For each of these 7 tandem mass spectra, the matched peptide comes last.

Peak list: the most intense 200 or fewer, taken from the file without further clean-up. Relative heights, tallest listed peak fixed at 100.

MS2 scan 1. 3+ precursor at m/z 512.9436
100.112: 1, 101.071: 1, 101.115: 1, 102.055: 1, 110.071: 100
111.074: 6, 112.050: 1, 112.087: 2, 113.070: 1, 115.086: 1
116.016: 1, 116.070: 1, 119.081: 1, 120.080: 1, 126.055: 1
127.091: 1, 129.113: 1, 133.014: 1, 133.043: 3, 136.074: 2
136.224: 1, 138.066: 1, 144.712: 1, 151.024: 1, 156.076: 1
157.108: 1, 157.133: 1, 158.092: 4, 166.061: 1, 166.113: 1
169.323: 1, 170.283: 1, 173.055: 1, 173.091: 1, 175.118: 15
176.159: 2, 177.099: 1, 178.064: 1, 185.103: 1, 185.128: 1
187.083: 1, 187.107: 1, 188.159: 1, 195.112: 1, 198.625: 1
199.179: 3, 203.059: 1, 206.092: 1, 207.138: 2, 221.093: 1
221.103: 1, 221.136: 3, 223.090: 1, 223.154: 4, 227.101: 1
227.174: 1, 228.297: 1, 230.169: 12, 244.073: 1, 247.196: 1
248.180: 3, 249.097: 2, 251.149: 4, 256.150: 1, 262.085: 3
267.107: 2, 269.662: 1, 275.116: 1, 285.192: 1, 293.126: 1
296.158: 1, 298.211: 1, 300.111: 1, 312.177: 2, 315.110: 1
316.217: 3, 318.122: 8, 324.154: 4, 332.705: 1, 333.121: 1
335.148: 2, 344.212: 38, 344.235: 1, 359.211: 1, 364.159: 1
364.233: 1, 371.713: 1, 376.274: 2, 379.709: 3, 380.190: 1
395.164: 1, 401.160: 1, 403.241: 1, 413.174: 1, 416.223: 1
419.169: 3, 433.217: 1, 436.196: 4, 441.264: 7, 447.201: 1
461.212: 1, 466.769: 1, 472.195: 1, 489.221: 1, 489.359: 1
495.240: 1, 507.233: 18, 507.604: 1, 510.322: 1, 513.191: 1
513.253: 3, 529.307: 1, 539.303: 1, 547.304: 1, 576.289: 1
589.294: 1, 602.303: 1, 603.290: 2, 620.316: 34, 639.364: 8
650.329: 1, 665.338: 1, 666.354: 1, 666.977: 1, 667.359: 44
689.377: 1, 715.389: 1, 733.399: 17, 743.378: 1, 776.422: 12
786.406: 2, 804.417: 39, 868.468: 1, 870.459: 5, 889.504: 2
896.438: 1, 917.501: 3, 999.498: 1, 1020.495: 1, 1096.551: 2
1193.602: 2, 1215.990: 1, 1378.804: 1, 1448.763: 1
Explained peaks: 175.118 y1 +R; 335.148 y2 +C[+57.0215]; 436.196 y3 +T; 507.233 y4 +A; 620.316 y5 +I; 733.399 y6 +L; 870.459 y7 +H; 999.498 y8 +E; 1096.551 y9 +P; 1193.602 y10 +P; 344.212 b1 +[+229.1629]-N; 441.264 b2 +P; 667.359 b4 +PE; 804.417 b5 +H; 917.501 b6 +L; 157.108 y1-H2O; 158.092 y1-NH3; 318.122 y2-NH3; 419.169 y3-NH3; 489.221 y4-H2O; 602.303 y5-H2O; 603.290 y5-NH3; 715.389 y6-H2O; 650.329 b4-NH3; 786.406 b5-H2O; 316.217 a1; 510.322 a3; 639.364 a4; 776.422 a5; 889.504 a6; 157.133 IA-CO internal; 173.091 AT internal; 185.128 IA internal; 195.112 PP internal; 199.179 LI-CO internal; 223.154 HL-CO internal; 227.101 PE internal; 227.174 LI internal; 244.073 TC[+57.0215]-H2O internal; 249.097 EH-H2O internal; 251.149 HL internal; 262.085 TC[+57.0215] internal; 267.107 EH internal; 298.211 LIA internal; 315.110 ATC[+57.0215]-H2O internal; 324.154 PPE internal; 333.121 ATC[+57.0215] internal; 364.159 PEH internal; 364.233 HLI internal; 380.190 EHL internal; 461.212 PPEH internal; 102.055 imm(E); 110.071 imm(H); 112.087 imm(R-NH3); 129.113 imm(R); 133.043 imm(C(cam)); 230.169 whole tag; 111.074 imm(H) isotope
Best match: [+229.1629]-NPPEHLIATC[+57.0215]R - 99%
Elemental formula: C63[13C]4H110N19[15N]O19S; Share of listed intensity explained: 85%; Neutral mass: 1535.809 Da

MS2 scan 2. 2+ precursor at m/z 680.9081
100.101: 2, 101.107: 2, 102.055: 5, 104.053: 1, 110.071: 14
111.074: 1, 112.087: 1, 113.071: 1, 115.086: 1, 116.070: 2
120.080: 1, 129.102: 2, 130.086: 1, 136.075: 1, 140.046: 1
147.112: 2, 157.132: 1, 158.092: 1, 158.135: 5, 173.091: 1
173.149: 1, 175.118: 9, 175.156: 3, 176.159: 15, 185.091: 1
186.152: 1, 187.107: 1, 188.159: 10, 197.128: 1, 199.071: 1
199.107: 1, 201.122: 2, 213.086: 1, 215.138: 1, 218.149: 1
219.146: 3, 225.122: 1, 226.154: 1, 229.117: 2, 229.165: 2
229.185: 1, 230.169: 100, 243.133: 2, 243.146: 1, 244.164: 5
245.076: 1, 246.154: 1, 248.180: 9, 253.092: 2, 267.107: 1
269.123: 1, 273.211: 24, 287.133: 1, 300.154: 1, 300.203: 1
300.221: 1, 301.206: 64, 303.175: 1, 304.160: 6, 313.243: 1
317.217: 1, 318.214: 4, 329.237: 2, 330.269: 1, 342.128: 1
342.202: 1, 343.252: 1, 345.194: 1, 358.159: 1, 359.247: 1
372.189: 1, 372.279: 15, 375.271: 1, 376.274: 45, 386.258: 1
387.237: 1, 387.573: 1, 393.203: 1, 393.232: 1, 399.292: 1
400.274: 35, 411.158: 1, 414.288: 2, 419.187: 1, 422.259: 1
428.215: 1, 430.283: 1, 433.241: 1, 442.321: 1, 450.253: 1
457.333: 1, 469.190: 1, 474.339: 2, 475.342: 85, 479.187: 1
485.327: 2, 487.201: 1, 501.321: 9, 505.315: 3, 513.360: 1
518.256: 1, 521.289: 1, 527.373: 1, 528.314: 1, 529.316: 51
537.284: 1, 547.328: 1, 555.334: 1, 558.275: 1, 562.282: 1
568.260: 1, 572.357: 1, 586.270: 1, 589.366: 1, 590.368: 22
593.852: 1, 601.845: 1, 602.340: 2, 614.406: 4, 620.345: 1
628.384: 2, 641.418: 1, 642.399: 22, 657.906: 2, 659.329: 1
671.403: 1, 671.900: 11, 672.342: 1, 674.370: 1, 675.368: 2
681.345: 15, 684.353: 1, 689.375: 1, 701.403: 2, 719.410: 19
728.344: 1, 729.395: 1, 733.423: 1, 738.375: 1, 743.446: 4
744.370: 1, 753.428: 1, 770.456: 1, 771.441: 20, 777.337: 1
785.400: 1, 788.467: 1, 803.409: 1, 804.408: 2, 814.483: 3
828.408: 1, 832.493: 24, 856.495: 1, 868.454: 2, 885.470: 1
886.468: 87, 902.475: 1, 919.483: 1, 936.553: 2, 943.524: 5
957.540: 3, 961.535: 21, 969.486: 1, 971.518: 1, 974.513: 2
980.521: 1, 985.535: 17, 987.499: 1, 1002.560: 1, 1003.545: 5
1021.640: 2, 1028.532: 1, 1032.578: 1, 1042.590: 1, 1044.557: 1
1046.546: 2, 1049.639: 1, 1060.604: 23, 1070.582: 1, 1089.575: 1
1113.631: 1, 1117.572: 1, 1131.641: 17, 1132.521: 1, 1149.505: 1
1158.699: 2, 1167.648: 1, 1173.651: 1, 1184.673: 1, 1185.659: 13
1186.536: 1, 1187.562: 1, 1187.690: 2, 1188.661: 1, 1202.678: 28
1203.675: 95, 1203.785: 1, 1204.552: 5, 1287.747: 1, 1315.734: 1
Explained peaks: 376.274 y1 +K[+229.1629]; 475.342 y2 +V; 590.368 y3 +D; 719.410 y4 +E; 832.493 y5 +L; 961.535 y6 +E; 1060.604 y7 +V; 301.206 b1 +[+229.1629]-A; 400.274 b2 +V; 529.316 b3 +E; 642.399 b4 +L; 771.441 b5 +E; 886.468 b6 +D; 985.535 b7 +V; 359.247 y1-NH3; 457.333 y2-H2O; 572.357 y3-H2O; 701.403 y4-H2O; 814.483 y5-H2O; 943.524 y6-H2O; 1042.590 y7-H2O; 753.428 b5-H2O; 868.454 b6-H2O; 273.211 a1; 372.279 a2; 501.321 a3; 614.406 a4; 743.446 a5; 957.540 a7; 671.900 p-H2O++; 201.122 VE-CO internal; 215.138 EL-CO internal; 225.122 EL-H2O internal; 229.117 VE internal; 243.133 EL internal; 245.076 ED internal; 342.202 VEL internal; 358.159 LED internal; 487.201 ELED internal; 102.055 imm(E); 230.169 whole tag
Best match: [+229.1629]-AVELEDVK[+229.1629] - 99%
Elemental formula: C55[13C]8H107N11[15N]2O19; Share of listed intensity explained: 65%; From protein: MHD domain-containing protein (NEMVEDRAFT_v1g162648, A7RTW3); Organism: Nematostella vectensis; Neutral mass: 1359.802 Da

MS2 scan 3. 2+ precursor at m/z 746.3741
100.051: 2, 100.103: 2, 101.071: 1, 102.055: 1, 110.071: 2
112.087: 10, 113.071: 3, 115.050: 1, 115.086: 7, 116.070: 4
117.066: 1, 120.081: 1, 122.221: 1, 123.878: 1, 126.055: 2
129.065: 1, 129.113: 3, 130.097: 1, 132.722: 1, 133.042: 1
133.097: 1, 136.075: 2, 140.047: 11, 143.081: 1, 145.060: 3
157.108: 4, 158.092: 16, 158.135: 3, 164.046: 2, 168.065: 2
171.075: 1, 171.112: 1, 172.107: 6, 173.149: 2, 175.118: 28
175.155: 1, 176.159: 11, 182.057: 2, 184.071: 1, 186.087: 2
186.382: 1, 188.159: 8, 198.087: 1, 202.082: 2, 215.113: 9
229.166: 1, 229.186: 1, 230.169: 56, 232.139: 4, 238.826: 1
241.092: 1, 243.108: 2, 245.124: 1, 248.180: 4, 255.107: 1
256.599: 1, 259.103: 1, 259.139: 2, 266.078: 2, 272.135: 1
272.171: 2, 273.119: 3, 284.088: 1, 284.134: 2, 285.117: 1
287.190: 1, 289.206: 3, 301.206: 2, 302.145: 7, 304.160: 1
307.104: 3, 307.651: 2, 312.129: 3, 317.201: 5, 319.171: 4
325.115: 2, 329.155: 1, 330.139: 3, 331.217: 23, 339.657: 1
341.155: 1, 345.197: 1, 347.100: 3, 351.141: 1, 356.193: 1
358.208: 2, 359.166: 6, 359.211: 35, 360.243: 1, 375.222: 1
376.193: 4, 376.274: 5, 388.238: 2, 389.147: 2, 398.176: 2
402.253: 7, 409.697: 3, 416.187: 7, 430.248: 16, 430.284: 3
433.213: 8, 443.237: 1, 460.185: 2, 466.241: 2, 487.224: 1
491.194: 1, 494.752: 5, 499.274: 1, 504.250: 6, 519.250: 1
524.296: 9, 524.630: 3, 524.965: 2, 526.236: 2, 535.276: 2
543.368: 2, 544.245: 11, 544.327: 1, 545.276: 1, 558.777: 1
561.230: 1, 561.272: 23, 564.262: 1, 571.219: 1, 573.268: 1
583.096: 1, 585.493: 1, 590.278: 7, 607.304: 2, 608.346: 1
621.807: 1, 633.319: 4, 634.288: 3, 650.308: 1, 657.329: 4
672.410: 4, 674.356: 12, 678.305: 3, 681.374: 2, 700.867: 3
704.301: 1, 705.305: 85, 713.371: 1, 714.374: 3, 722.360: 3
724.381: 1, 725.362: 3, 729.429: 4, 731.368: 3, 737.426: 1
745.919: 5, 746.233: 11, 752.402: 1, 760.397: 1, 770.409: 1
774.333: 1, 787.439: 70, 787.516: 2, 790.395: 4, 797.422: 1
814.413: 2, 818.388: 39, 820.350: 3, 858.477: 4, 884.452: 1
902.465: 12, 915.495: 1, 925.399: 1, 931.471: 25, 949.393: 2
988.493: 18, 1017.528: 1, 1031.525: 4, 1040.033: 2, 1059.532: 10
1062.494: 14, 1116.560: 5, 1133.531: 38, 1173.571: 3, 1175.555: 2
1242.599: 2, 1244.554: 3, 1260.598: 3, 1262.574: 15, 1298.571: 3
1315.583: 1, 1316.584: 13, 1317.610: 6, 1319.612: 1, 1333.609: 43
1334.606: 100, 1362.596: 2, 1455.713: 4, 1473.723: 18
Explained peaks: 175.118 y1 +R; 232.139 y2 +G; 319.171 y3 +S; 376.193 y4 +G; 433.213 y5 +G; 504.250 y6 +A; 561.272 y7 +G; 674.356 y8 +I; 787.439 y9 +L; 902.465 y10 +D; 1062.494 y11 +C[+57.0215]; 1133.531 y12 +A; 359.211 b1 +[+229.1629]-E; 430.248 b2 +A; 590.278 b3 +C[+57.0215]; 705.305 b4 +D; 818.388 b5 +L; 931.471 b6 +I; 988.493 b7 +G; 1059.532 b8 +A; 1116.560 b9 +G; 1173.571 b10 +G; 1260.598 b11 +S; 157.108 y1-H2O; 158.092 y1-NH3; 215.113 y2-NH3; 302.145 y3-NH3; 359.166 y4-NH3; 416.187 y5-NH3; 487.224 y6-NH3; 544.245 y7-NH3; 272.135 y7-H2O++; 657.329 y8-NH3; 770.409 y9-NH3; 884.452 y10-H2O; 1242.599 b11-H2O; 331.217 a1; 402.253 a2; 790.395 a5; 101.071 GA-CO internal; 115.050 GG internal; 117.066 GS-CO internal; 129.065 GA internal; 145.060 GS internal; 171.112 IG internal; 184.071 GGS-H2O internal; 186.087 GAG internal; 202.082 GGS internal; 243.108 GAGG internal; 259.103 GGSG internal; 273.119 AGGS internal; 347.100 AC[+57.0215]D internal; 389.147 C[+57.0215]DL internal; 460.185 AC[+57.0215]DL internal; 102.055 imm(E); 112.087 imm(R-NH3); 129.113 imm(R); 133.042 imm(C(cam)); 230.169 whole tag
Best match: [+229.1629]-EAC[+57.0215]DLIGAGGSGR - 99%
Elemental formula: C57[13C]4H103N18[15N]O22S; Share of listed intensity explained: 58%; From protein: VWFA domain-containing protein (NEMVEDRAFT_v1g245710, A7SJN0); Organism: Nematostella vectensis; Neutral mass: 1490.734 Da

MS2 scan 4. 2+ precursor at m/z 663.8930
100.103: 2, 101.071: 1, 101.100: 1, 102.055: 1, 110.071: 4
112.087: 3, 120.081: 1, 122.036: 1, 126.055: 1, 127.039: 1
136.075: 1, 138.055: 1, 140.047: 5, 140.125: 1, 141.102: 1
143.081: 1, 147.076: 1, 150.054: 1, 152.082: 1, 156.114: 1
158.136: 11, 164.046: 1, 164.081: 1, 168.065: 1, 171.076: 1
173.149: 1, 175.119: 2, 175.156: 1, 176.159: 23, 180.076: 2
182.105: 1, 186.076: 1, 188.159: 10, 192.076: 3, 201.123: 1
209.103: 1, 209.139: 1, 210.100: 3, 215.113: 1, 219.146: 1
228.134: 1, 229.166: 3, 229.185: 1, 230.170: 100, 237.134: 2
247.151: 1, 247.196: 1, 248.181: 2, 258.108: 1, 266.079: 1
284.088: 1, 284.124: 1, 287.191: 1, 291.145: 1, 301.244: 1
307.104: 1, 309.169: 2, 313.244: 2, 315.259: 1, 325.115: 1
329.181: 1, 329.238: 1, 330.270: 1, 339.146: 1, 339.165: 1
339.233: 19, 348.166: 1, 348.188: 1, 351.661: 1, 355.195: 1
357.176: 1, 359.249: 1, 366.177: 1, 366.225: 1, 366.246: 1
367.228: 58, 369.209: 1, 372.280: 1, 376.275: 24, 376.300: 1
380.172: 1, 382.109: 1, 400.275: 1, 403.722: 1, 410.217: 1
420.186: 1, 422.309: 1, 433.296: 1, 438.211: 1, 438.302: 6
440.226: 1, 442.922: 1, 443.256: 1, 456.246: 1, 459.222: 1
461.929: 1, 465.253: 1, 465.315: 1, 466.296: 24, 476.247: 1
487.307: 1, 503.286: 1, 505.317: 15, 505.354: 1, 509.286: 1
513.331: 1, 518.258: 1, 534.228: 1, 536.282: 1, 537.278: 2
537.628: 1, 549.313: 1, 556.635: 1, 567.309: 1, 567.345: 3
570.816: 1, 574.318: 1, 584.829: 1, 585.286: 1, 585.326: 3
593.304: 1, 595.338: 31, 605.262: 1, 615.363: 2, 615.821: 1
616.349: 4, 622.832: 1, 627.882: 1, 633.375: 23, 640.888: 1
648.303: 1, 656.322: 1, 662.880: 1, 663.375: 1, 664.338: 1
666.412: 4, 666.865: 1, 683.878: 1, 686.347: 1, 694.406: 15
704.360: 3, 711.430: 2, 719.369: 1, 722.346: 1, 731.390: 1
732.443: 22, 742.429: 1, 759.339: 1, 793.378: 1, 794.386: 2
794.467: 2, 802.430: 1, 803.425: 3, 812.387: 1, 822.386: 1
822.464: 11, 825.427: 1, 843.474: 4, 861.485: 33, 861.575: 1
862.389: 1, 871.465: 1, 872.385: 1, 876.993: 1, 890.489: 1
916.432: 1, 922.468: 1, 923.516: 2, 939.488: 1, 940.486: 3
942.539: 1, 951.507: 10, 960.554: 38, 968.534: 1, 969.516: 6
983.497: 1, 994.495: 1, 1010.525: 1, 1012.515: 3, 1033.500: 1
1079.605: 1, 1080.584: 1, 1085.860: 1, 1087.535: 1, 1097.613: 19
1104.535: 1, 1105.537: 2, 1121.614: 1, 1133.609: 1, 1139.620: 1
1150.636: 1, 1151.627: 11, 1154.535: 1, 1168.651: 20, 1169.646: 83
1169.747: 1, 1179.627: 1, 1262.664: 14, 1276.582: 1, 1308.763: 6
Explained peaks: 376.275 y1 +K[+229.1629]; 505.317 y2 +E; 633.375 y3 +Q; 732.443 y4 +V; 861.485 y5 +E; 960.554 y6 +V; 367.228 b1 +[+229.1629]-H; 466.296 b2 +V; 595.338 b3 +E; 694.406 b4 +V; 822.464 b5 +Q; 951.507 b6 +E; 359.249 y1-NH3; 487.307 y2-H2O; 615.363 y3-H2O; 616.349 y3-NH3; 843.474 y5-H2O; 942.539 y6-H2O; 339.233 a1; 438.302 a2; 567.345 a3; 666.412 a4; 794.467 a5; 923.516 a6; 228.134 VQ internal; 258.108 QE internal; 339.165 EVQ-H2O internal; 357.176 EVQ internal; 456.246 VEVQ internal; 101.071 imm(Q); 102.055 imm(E); 110.071 imm(H); 230.170 whole tag
Best match: [+229.1629]-HVEVQEK[+229.1629] - 99%
Elemental formula: C53[13C]8H101N13[15N]2O17; Share of listed intensity explained: 57%; From protein: Thypedin (NEMVEDRAFT_v1g238389, A7RHW3); Organism: Nematostella vectensis; Neutral mass: 1325.771 Da

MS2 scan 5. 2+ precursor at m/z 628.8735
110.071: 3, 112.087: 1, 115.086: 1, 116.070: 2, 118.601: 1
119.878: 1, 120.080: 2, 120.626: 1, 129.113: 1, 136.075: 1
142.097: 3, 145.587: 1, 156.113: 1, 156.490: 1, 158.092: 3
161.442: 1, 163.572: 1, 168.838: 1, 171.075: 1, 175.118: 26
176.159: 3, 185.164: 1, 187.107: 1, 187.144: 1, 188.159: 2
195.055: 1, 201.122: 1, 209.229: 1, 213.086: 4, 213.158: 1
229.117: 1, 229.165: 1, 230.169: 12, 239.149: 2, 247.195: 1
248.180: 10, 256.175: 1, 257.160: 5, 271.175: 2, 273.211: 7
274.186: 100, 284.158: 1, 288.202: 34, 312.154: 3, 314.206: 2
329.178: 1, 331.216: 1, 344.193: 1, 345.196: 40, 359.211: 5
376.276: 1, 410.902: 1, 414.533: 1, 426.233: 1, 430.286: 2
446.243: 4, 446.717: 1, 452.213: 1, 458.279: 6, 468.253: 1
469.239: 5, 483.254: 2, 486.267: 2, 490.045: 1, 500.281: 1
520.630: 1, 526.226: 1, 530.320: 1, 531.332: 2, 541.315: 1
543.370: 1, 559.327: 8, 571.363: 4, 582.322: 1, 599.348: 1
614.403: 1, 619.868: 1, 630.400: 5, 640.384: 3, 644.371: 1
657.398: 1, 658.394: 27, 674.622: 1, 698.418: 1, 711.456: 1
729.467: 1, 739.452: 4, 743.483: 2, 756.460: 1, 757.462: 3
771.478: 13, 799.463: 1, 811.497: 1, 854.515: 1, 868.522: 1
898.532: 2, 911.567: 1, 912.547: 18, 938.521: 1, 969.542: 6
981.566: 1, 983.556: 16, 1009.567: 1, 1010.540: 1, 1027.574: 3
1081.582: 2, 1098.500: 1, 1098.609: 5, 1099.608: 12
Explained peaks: 175.118 y1 +R; 288.202 y2 +I; 500.281 y4 +PD; 599.348 y5 +V; 799.463 y7 +IS; 898.532 y8 +V; 359.211 b1 +[+229.1629]-E; 458.279 b2 +V; 571.363 b3 +I; 658.394 b4 +S; 757.462 b5 +V; 854.515 b6 +P; 969.542 b7 +D; 158.092 y1-NH3; 271.175 y2-NH3; 483.254 y4-NH3; 582.322 y5-NH3; 640.384 b4-H2O; 739.452 b5-H2O; 331.216 a1; 430.286 a2; 543.370 a3; 630.400 a4; 729.467 a5; 619.868 p-H2O++; 284.158 SVP internal; 312.154 VPD internal; 112.087 imm(R-NH3); 129.113 imm(R); 230.169 whole tag
Best match: [+229.1629]-EVISVPDIR - 99%
Elemental formula: C53[13C]4H98N13[15N]O17; Share of listed intensity explained: 34%; From protein: Death domain-containing protein (NEMVEDRAFT_v1g240123, A7RRA8); Organism: Nematostella vectensis; Neutral mass: 1255.732 Da

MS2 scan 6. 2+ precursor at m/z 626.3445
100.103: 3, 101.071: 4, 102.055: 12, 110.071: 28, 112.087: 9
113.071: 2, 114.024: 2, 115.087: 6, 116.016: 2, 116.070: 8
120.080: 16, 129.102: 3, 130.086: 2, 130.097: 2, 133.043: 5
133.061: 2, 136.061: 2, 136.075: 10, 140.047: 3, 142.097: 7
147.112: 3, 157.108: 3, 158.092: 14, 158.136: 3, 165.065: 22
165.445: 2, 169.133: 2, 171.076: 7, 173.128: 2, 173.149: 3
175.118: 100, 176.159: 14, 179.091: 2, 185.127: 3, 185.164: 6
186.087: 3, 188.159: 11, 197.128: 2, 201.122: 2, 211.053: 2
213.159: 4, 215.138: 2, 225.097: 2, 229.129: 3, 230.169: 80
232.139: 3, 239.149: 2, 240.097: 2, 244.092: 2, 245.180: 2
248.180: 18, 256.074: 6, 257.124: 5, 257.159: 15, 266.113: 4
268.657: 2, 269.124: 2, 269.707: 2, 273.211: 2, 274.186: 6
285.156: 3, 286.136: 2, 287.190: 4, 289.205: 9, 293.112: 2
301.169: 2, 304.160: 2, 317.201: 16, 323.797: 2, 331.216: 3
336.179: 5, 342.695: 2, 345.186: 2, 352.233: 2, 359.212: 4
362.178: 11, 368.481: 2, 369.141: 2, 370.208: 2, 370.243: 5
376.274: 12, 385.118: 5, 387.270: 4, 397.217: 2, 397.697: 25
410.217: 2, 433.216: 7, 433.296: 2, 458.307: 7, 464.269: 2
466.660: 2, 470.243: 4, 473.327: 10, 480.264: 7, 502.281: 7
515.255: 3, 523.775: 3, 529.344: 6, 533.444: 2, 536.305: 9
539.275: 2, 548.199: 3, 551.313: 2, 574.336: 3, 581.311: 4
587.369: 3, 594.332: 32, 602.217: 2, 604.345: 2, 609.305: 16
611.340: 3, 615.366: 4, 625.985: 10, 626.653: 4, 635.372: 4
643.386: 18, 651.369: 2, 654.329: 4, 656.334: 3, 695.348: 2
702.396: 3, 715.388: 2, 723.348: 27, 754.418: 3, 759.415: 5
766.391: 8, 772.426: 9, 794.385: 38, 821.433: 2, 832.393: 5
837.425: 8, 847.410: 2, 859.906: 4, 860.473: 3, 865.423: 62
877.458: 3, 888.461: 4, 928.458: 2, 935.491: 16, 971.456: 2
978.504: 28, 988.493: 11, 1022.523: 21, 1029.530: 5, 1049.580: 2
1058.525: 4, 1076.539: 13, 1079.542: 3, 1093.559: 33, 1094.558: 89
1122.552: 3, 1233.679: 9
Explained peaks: 175.118 y1 +R; 274.186 y2 +V; 387.270 y3 +L; 458.307 y4 +A; 529.344 y5 +A; 643.386 y6 +N; 772.426 y7 +E; 935.491 y8 +Y; 317.201 b1 +[+229.1629]-S; 480.264 b2 +Y; 609.305 b3 +E; 723.348 b4 +N; 794.385 b5 +A; 865.423 b6 +A; 978.504 b7 +L; 157.108 y1-H2O; 158.092 y1-NH3; 257.159 y2-NH3; 370.243 y3-NH3; 754.418 y7-H2O; 847.410 b6-H2O; 289.205 a1; 581.311 a3; 766.391 a5; 837.425 a6; 257.124 NAA internal; 370.208 NAAL internal; 102.055 imm(E); 112.087 imm(R-NH3); 136.075 imm(Y); 230.169 whole tag
Best match: [+229.1629]-SYENAALVR - 90%
Elemental formula: C52[13C]4H91N14[15N]O17; Share of listed intensity explained: 44%; From protein: Sphingomyelin phosphodiesterase 4 (NEMVEDRAFT_v1g243970, A7SAI1); Organism: Nematostella vectensis; Neutral mass: 1250.674 Da

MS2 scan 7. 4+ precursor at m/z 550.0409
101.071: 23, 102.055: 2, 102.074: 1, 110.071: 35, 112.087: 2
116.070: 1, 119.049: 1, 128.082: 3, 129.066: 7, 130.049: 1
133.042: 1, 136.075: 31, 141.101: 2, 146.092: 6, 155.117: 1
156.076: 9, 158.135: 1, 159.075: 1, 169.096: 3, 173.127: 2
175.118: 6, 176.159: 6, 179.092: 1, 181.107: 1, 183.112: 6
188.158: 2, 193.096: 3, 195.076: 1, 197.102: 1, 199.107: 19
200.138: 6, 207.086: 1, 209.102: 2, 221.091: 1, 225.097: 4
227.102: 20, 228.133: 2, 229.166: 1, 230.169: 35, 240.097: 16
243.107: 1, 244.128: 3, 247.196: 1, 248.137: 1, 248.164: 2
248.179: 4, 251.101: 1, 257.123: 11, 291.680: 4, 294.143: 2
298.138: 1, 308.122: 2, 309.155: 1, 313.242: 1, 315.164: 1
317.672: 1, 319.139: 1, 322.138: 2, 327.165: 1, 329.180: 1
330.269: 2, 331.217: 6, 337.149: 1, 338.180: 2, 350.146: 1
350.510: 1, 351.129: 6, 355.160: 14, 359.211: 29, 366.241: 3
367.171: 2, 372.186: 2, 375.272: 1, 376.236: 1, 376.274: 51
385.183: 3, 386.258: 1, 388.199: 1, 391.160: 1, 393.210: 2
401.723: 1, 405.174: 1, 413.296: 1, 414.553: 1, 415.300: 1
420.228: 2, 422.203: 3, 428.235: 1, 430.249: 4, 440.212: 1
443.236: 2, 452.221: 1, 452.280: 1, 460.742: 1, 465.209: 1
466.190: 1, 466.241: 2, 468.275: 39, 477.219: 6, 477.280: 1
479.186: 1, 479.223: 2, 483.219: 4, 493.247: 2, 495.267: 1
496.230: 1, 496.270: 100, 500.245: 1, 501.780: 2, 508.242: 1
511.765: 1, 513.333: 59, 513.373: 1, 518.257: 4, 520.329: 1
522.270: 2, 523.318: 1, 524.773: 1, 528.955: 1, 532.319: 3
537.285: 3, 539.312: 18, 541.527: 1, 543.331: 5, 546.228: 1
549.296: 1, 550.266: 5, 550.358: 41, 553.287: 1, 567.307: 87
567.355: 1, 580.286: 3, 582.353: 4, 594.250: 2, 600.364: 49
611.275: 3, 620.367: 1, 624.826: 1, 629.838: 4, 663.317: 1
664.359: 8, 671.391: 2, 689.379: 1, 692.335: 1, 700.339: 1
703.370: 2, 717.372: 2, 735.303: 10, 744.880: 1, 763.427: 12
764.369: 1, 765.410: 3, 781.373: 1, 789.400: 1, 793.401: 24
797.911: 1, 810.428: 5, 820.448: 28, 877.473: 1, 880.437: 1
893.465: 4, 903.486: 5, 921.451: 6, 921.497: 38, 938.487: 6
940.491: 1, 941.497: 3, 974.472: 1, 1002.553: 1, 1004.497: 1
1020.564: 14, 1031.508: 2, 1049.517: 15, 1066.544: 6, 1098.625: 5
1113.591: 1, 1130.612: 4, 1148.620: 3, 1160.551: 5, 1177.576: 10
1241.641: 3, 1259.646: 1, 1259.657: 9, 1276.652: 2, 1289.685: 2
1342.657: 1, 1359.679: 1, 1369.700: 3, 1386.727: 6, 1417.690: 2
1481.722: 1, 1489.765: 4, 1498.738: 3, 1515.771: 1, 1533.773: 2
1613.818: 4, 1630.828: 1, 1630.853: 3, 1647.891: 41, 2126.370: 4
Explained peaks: 376.274 y1 +K[+229.1629]; 513.333 y2 +H; 600.364 y3 +S; 763.427 y4 +Y; 820.448 y5 +G; 921.497 y6 +T; 1020.564 y7 +V; 1148.620 y8 +Q; 1533.773 y11 +EQQ; 1630.828 y12 +P; 359.211 b1 +[+229.1629]-E; 496.270 b2 +H; 567.307 b3 +A; 664.359 b4 +P; 793.401 b5 +E; 921.451 b6 +Q; 1049.517 b7 +Q; 1177.576 b8 +Q; 1276.652 b9 +V; 582.353 y3-H2O; 291.680 y3-H2O++; 401.723 y5-H2O++; 903.486 y6-H2O; 1002.553 y7-H2O; 501.780 y7-H2O++; 1130.612 y8-H2O; 1259.657 y9-NH3; 629.838 y9-H2O++; 1386.727 y10-H2O; 1515.771 y11-H2O; 1613.818 y12-NH3; 388.199 b5-H2O++; 1031.508 b7-H2O; 1160.551 b8-NH3; 580.286 b8-H2O++; 1359.679 b10-H2O; 1417.690 b11-NH3; 331.217 a1; 468.275 a2; 539.312 a3; 765.410 a5; 893.465 a6; 141.101 AP-CO internal; 159.075 TG internal; 169.096 AP internal; 181.107 HA-CO internal; 193.096 GY-CO internal; 197.102 SH-CO internal; 199.107 PE-CO internal; 200.138 QV-CO internal; 207.086 SH-H2O internal; 209.102 HA internal; 221.091 GY internal; 225.097 SH internal; 227.102 PE internal; 228.133 QV internal; 251.101 YS internal; 257.123 QQ internal; 298.138 APE internal; 308.122 GYS internal; 322.138 TGY internal; 329.180 QVT internal; 337.149 PEQ-H2O internal; 355.160 PEQ internal; 385.183 QQQ internal; 483.219 PEQQ internal; 611.275 PEQQQ internal; 101.071 imm(Q); 102.055 imm(E); 110.071 imm(H); 136.075 imm(Y); 230.169 whole tag; 102.074 imm(Q) isotope
Best match: [+229.1629]-EHAPEQQQVTGYSHK[+229.1629] - 99%
Elemental formula: C90[13C]8H151N25[15N]2O30; Share of listed intensity explained: 71%; From protein: Protein O-mannosyl-transferase 2 (NEMVEDRAFT_v1g99284, A7RZY4); Organism: Nematostella vectensis; Neutral mass: 2196.134 Da

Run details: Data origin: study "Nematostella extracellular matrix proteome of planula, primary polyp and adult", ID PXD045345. Taxonomy: Nematostella vectensis. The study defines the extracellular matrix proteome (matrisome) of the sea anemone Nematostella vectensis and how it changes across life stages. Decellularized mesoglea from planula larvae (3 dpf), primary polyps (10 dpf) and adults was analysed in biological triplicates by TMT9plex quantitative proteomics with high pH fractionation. Mesoglea decellularized with N-lauryl-sarcosinate and water washes; proteins solubilized in 1 M DTT at 90 °C, TCA precipitated, SP3 trypsin digestion, TMT10plex labelling pooled as TMT9plex, offline high pH RP fractionation, LC-MS/MS on Q Exactive. Protease for the digest: trypsin. Analysis was carried out on Q Exactive.